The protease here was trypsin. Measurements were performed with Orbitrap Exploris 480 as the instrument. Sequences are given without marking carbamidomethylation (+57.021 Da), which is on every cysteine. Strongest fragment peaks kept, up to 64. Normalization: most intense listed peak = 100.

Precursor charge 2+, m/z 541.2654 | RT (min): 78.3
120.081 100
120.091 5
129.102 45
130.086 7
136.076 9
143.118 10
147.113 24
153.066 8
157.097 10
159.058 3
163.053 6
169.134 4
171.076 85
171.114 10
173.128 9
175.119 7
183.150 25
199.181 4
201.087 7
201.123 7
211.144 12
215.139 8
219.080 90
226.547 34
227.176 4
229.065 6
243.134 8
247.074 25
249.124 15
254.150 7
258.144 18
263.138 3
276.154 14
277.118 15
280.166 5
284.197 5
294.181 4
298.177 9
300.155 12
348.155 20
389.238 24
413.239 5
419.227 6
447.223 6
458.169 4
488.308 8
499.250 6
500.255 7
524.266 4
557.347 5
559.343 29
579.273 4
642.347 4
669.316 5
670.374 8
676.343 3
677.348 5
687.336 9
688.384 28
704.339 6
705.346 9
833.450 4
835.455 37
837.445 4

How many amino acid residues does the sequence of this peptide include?
9 amino acid residues.

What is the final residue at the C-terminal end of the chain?
K, that is, lysine.

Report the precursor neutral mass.
A neutral mass of 1080.516 Da follows from (m/z − 1.00728) × 2.

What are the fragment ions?
  147.113 y(1) +K
  276.154 y(2) +E
  389.238 y(3) +L
  488.308 y(4) +V
  559.343 y(5) +A
  688.384 y(6) +E
  835.455 y(7) +F
  247.074 b(2) +DM
  129.102 y(1)-H2O
  130.086 y(1)-NH3
  258.144 y(2)-H2O
  670.374 y(6)-H2O
  229.065 b(2)-H2O
  219.080 a(2)
  143.118 AV-CO internal
  171.114 AV internal
  201.087 EA internal
  215.139 LE-CO internal
  243.134 LE internal
  249.124 FE-CO internal
  277.118 FE internal
  284.197 AVL internal
  300.155 EAV internal
  348.155 FEA internal
  413.239 EAVL internal
  447.223 FEAV internal
  120.081 Imm-F

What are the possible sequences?
DMFEAVLEK
Est. probability: 0.99

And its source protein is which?
Coenzyme A biosynthesis bifunctional protein CoaBC (coaBC, A0AAE5XBG9), residues 251 to 259.

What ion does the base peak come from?
The ion Imm-F gives the peak at m/z 120.081; it corresponds to the immonium ion of phenylalanine.